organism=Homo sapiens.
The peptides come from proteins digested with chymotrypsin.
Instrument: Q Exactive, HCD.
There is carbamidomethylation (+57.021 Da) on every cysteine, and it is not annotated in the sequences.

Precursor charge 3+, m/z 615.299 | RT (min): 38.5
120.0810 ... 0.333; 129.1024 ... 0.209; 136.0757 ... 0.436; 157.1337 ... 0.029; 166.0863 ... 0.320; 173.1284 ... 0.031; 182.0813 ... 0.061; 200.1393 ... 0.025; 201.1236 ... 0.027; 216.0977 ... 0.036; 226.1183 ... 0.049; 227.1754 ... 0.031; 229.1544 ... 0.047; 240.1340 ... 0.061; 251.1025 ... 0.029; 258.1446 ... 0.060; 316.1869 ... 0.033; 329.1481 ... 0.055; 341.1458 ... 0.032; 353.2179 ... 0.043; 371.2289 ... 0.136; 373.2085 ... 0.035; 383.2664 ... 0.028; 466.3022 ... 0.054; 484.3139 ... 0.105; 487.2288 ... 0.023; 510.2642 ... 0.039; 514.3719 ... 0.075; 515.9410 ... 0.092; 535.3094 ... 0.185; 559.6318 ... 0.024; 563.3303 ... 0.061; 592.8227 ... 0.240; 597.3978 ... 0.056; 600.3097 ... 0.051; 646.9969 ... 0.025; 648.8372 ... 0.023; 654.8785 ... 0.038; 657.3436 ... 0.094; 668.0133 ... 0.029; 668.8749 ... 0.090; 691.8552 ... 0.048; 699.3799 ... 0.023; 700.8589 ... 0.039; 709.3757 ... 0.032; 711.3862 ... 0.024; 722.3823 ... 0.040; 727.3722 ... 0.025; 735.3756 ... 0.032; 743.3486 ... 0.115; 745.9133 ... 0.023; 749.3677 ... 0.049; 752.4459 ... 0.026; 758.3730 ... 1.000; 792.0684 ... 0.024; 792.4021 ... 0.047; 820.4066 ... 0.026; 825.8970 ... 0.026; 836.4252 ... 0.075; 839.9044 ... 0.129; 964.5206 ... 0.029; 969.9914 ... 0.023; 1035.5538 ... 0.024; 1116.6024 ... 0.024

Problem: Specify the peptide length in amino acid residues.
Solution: Number of residues: 15.

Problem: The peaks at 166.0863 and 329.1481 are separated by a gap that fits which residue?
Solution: Here the gap is 163.0618, a match for tyrosine (Y) with its residue mass of 163.0633.

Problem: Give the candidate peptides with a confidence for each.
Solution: SIRRTQVIDDESDYF
Match confidence: 0.99

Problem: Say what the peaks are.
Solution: y1 = 166.09, y2 = 329.15, b2 = 201.12, b9(2+) = 535.31, b10(2+) = 592.82, b11(2+) = 657.34, b12(2+) = 700.86, b13(2+) = 758.37, b14(2+) = 839.90, b12-H2O(2+) = 691.86, b13-H2O(2+) = 749.37, a2 = 173.13, imm. F = 120.08, imm. Y = 136.08

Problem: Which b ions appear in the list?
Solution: b2, b9, b10, b11, b12, b13 and b14.

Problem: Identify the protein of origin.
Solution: Activating signal cointegrator 1 (TRIP4, Q15650), residues 276 to 290.

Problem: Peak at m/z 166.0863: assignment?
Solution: Peak at m/z 166.0863, assigned y1: the last residue (F), charge 1+.

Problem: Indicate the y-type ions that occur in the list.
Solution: y1 and y2.